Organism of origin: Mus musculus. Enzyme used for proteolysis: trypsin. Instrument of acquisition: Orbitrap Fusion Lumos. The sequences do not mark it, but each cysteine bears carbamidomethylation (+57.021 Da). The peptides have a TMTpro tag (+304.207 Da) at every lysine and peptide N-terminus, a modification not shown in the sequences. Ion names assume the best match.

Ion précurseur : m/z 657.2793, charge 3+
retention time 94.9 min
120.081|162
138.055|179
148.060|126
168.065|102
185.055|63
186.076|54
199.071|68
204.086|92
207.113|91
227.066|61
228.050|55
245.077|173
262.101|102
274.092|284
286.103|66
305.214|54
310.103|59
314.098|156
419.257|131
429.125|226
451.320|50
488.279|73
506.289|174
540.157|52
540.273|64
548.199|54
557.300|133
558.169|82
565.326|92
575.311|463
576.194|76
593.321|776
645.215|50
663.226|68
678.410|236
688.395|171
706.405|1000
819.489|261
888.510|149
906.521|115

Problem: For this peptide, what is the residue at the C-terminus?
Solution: E (glutamate).

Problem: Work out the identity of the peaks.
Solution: imm. F at 120.081, y1 at 148.060, y2-NH3 at 245.077, y2 at 262.101, intact tag at 305.214, b1 at 419.257, b2-H2O at 488.279, b2 at 506.289, a3 at 565.326, b3-H2O at 575.311, b3 at 593.321, a4 at 678.410, b4-H2O at 688.395, b4 at 706.405, b5 at 819.489, b6-H2O at 888.510, b6 at 906.521

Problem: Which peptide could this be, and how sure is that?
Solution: NSSLLSFDS(+79.97)EDENE (very likely) or NSSLLS(+79.97)FDSEDENE (long shot)
The doubt is over which residue is modified.

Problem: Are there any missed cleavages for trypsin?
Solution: None.